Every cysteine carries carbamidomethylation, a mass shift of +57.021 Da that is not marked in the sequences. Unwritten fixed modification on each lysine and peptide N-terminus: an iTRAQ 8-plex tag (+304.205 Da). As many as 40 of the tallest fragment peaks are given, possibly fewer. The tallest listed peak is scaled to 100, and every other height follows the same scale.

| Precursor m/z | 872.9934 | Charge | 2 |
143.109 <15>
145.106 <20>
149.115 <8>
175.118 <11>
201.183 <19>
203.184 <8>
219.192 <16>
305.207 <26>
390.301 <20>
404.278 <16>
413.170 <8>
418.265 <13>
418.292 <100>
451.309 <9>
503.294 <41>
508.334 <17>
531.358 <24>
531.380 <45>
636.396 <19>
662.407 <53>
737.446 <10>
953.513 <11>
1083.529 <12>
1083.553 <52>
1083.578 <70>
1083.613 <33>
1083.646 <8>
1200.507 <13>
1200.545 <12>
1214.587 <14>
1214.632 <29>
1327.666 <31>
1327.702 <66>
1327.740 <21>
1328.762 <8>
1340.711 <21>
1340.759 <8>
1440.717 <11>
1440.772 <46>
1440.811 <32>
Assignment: IIMPPSALDQLSR
Probability: 0.90
Modifications: only the fixed ones | Formula: C70[13C]7H133N20[15N]O22S | Precursor mass error: -7.9 ppm | Explained intensity: 35% | Bond coverage: 5 of 12 | Protein's organism: Felis catus | Neutral mass: 1743.972 Da | Residues the ladder does not order: P4-D9, Q10-S12
Annotation:
ion	m/z
y1	175.118
a1	390.301
b1	418.292
y4	503.294
b2	531.380
y10	1083.578
y12	1327.702

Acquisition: Sample species: Felis catus. Recorded for this sample: time: 7 days post-infection. The proteins underwent trypsin digestion. Instrument for these spectra: TripleTOF 5600.